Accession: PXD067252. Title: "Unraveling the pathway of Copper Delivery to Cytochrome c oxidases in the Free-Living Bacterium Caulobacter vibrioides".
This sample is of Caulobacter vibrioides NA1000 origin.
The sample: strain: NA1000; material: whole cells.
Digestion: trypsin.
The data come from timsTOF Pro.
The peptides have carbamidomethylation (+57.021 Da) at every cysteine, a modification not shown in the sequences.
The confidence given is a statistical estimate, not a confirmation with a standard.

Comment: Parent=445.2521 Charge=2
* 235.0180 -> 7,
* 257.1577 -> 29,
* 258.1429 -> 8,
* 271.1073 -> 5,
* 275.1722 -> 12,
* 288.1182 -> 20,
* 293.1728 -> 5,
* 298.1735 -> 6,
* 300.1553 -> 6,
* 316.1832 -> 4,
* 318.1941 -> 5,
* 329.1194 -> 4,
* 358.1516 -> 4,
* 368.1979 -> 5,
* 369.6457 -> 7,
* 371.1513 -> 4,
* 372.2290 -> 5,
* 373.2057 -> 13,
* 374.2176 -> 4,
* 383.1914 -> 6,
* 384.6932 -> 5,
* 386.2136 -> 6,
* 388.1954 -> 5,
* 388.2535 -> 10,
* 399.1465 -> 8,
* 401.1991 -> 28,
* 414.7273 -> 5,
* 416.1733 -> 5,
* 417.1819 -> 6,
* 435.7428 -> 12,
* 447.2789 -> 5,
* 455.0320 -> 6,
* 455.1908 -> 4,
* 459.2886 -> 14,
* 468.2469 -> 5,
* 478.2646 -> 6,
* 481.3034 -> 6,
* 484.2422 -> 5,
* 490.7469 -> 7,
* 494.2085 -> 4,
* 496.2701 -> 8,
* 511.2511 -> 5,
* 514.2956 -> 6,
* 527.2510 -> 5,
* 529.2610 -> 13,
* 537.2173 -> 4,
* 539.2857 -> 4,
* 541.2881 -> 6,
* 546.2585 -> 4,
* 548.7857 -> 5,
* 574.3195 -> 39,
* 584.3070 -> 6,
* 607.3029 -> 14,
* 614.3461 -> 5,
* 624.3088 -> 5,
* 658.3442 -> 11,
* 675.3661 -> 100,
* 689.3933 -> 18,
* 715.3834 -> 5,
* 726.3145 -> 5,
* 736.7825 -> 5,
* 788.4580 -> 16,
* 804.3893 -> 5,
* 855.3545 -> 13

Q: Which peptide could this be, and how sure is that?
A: TLTDAIQK
Reliability: 0.99

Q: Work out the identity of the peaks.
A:
- 675.3661: y6
- 574.3195: y5
- 401.1991: int. LTDA
- 288.1182: int. TDA
- 788.4580: y7
- 459.2886: y4
- 275.1722: y2
- 658.3442: y6-NH3
- 388.2535: y3
- 258.1429: y2-NH3
- 298.1735: b3-H2O
- 300.1553: int. DAI
- 386.2136: y7-NH3++
- 484.2422: b5-H2O
- 316.1832: b3

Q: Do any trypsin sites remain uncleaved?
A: No.